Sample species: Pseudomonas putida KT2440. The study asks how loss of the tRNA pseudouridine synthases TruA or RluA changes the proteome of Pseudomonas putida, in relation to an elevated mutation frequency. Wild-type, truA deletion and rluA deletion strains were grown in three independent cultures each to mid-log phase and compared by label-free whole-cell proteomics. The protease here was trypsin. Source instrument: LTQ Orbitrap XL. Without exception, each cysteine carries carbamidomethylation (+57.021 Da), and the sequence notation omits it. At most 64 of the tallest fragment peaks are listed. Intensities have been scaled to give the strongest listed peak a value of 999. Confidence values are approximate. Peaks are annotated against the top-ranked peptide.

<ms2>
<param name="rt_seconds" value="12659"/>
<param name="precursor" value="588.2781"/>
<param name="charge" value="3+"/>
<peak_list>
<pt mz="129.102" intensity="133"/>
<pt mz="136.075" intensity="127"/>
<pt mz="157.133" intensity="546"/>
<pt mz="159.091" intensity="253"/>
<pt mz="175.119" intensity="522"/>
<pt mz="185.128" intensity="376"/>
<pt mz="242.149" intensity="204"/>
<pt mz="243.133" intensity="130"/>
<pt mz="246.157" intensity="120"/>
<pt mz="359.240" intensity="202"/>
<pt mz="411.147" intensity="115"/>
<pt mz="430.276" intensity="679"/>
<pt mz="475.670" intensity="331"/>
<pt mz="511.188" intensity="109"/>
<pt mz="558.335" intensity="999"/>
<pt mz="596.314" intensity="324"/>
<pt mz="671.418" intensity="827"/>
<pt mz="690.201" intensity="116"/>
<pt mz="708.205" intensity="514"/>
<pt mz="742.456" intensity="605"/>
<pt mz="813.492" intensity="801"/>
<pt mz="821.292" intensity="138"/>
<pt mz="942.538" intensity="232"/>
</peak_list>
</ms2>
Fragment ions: 558.335 (y5), 671.418 (y6), 813.492 (y8), 430.276 (y4), 742.456 (y7), 157.133 (internal AL-CO), 175.119 (y1), 708.205 (b6), 185.128 (internal AL), 942.538 (y9), 242.149 (internal QL), 359.240 (y3), 821.292 (b7), 243.133 (internal LE), 246.157 (y2), 690.201 (b6-H2O)
Putative peptide: CDCGSQLEAALQAIAR, probability 0.99
Chemical formula: C70H119N23O26S2
Precursor mass error: -0.8 ppm
Source protein: GTP cyclohydrolase-2 (ribA, Q88QH1)
Observed mass: 1761.812 Da
Order not fixed by the main ion series: C1-Q6